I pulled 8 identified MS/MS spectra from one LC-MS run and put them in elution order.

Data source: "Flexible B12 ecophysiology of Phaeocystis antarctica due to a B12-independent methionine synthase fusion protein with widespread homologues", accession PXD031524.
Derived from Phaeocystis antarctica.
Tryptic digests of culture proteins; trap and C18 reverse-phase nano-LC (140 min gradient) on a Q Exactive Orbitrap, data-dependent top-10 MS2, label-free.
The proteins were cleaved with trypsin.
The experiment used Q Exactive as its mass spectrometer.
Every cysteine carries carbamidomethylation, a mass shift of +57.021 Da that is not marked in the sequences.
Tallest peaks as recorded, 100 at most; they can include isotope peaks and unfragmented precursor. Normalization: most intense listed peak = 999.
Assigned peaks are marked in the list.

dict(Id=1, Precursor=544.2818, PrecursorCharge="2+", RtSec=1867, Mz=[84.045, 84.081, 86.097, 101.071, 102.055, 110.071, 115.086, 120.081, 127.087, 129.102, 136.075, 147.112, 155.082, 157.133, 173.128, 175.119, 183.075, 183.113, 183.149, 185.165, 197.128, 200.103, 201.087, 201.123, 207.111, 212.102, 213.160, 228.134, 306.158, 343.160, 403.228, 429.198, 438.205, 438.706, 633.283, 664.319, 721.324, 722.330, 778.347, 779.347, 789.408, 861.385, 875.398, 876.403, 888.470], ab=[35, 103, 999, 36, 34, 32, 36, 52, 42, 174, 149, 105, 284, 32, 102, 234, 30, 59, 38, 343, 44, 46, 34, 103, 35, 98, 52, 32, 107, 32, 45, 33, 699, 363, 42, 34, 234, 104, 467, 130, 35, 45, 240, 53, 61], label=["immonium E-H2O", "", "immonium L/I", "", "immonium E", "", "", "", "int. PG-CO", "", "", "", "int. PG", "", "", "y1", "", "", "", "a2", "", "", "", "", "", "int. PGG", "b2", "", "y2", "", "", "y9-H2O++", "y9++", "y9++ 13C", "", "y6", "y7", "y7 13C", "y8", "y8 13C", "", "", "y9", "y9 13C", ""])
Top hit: VLPGGGATEMR
ID confidence: 99%
Other contenders: none
Precursor mass error: -0.1 ppm; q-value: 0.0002

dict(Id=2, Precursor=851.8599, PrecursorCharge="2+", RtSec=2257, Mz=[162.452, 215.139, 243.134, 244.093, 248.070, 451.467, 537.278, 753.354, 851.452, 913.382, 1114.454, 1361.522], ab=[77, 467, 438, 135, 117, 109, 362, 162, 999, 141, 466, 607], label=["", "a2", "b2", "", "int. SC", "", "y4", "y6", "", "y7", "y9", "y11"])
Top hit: ELVSCSNCTDFQSR
ID confidence: 90%
Other contenders: none
Precursor mass error: -2.0 ppm; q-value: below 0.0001

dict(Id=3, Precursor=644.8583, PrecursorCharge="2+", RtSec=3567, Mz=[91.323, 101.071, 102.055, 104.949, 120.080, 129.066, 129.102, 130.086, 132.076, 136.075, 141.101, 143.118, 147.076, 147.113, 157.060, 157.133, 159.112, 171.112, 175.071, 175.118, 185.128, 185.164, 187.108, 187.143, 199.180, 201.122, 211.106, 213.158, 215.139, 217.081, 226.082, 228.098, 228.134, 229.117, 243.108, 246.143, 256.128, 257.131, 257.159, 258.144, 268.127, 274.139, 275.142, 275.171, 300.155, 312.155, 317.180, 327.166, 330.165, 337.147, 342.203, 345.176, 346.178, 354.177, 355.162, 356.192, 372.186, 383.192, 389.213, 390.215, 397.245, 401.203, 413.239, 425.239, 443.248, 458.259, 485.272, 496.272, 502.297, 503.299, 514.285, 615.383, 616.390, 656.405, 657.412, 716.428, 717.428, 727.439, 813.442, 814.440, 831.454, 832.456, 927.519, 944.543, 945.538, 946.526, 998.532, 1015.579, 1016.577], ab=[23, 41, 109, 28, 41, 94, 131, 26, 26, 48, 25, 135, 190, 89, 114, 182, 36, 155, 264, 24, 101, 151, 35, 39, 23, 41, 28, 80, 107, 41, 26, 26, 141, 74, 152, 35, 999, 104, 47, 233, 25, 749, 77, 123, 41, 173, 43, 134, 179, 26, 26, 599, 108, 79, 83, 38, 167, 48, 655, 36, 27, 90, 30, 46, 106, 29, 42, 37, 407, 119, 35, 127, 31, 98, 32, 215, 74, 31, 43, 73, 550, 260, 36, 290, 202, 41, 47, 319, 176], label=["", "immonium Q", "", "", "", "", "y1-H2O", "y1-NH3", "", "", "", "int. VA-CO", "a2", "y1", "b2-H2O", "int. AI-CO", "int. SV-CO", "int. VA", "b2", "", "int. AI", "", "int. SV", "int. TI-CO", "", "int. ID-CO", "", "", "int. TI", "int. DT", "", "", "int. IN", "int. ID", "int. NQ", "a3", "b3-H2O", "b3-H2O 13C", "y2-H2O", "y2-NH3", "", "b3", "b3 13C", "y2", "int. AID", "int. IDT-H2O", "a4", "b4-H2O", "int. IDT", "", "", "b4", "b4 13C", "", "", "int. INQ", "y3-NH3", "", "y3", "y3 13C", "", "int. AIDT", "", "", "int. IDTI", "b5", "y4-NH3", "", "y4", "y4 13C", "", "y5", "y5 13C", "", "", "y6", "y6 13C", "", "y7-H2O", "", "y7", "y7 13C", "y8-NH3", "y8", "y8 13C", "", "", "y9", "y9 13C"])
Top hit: SSVAIDTIINQK
ID confidence: 99%
Other contenders: none
Precursor mass error: -1.1 ppm; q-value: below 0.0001

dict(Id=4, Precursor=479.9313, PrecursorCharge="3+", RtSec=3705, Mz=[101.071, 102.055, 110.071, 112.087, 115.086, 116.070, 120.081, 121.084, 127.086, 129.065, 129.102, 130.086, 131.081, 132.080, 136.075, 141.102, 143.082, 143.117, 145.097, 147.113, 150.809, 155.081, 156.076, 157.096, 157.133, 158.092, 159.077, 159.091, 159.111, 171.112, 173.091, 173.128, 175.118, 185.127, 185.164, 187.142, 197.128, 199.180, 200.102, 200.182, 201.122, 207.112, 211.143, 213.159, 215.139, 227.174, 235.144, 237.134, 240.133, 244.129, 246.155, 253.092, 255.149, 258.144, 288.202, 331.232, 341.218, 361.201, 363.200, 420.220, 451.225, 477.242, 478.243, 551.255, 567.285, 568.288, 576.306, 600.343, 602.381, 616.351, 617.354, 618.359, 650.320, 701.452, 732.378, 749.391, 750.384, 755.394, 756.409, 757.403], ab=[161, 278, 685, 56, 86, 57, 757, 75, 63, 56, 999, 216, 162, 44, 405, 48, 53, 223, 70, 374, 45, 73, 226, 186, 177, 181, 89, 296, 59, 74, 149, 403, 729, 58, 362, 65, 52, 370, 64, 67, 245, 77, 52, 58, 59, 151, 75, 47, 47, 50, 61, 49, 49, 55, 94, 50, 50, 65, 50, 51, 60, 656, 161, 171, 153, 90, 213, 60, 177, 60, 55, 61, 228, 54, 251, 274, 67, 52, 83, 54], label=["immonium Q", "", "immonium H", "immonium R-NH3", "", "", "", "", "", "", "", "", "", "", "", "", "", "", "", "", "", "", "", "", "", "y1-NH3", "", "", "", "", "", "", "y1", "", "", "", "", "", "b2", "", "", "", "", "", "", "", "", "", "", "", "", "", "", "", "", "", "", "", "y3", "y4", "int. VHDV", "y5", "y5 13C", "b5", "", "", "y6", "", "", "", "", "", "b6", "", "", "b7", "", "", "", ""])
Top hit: AQVHDVVLVGGSTR
ID confidence: 99%
Other contenders: none
Precursor mass error: -1.0 ppm; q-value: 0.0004

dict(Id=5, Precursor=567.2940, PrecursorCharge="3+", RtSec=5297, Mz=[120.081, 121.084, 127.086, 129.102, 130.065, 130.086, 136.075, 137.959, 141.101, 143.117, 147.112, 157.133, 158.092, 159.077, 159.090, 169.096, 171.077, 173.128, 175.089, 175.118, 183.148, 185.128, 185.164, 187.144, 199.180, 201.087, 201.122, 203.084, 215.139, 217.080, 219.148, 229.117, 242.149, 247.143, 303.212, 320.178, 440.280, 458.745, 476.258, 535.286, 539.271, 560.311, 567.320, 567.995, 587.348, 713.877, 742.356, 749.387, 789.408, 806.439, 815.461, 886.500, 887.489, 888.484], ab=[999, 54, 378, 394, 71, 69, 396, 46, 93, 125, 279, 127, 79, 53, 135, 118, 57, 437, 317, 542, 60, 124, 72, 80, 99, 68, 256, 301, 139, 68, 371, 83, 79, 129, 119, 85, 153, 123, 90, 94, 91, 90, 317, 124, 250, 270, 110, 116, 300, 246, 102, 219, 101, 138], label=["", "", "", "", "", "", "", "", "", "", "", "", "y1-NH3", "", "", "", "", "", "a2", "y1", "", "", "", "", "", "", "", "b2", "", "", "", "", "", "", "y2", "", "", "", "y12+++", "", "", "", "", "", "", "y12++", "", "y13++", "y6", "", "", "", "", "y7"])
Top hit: AMAPAEQLVEEVEKR
ID confidence: 90%
Other contenders: none
Precursor mass error: -0.5 ppm; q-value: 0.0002

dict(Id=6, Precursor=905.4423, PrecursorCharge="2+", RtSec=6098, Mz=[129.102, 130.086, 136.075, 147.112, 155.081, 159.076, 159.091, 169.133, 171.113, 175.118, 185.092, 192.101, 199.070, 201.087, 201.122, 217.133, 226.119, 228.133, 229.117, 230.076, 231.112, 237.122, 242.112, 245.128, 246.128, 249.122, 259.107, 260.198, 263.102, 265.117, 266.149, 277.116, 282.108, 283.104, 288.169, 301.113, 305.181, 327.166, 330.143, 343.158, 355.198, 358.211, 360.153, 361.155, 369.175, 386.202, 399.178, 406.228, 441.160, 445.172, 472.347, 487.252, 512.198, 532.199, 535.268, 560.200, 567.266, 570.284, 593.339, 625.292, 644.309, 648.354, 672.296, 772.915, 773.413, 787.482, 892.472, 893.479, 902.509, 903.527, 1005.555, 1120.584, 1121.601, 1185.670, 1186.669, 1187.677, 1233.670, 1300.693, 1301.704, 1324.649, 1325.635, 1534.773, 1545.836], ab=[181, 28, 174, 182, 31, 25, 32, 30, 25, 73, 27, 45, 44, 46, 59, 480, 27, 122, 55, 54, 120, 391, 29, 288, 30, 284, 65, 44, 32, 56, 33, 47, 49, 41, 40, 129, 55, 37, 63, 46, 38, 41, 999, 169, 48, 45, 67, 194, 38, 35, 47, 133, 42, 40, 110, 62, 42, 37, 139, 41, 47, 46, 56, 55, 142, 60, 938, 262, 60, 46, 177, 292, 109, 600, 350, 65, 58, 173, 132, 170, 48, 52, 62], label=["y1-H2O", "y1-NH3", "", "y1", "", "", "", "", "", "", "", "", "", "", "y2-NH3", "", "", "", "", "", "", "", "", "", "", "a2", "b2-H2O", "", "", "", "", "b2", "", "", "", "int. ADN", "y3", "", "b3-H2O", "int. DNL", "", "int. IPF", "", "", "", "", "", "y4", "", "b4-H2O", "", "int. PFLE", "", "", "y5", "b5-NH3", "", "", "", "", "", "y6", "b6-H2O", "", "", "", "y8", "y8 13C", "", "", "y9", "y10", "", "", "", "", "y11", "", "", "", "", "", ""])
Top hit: EFADNLDIPFLETSAK
ID confidence: 90%
Other contenders: none
Precursor mass error: -7.3 ppm; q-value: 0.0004

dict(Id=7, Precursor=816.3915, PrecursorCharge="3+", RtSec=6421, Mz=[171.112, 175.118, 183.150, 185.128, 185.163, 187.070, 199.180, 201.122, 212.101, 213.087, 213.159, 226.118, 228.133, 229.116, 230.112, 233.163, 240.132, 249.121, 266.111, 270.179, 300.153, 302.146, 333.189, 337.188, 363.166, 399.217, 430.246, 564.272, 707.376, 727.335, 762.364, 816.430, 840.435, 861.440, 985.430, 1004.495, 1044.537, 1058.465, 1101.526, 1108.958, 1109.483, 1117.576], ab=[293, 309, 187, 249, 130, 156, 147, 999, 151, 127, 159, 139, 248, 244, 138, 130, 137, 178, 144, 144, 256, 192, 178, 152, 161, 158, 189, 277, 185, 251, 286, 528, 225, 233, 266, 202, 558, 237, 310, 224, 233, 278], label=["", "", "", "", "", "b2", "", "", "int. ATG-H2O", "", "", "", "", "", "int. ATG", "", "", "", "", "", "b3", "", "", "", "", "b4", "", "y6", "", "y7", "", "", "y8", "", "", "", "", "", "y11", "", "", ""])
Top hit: ADLVDTNGAGDAFVGGFLYGMATGK
ID confidence: 90%
Other contenders: none
Precursor mass error: +2.1 ppm; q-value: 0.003

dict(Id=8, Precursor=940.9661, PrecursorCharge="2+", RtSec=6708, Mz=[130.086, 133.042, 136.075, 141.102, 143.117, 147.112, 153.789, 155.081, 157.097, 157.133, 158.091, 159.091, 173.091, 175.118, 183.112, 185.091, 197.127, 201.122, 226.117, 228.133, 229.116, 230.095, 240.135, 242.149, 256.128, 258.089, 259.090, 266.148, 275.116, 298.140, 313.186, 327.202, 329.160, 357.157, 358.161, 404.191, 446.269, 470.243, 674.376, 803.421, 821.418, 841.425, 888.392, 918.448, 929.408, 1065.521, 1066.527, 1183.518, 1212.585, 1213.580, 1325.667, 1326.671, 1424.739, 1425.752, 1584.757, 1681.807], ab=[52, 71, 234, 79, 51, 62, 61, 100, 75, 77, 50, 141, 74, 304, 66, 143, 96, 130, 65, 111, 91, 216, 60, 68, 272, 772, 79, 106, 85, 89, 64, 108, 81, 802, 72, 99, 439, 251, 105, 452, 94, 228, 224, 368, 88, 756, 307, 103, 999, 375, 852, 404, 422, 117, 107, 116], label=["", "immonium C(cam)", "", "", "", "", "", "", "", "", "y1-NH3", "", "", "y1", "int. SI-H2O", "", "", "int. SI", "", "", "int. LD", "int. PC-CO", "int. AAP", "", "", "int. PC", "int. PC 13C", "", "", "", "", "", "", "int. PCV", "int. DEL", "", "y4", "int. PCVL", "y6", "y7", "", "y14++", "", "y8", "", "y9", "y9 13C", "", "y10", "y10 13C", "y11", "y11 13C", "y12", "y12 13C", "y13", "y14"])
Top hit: GAAPCVLFFDELDSIAR
ID confidence: 99%
Other contenders: none
Precursor mass error: +2.0 ppm; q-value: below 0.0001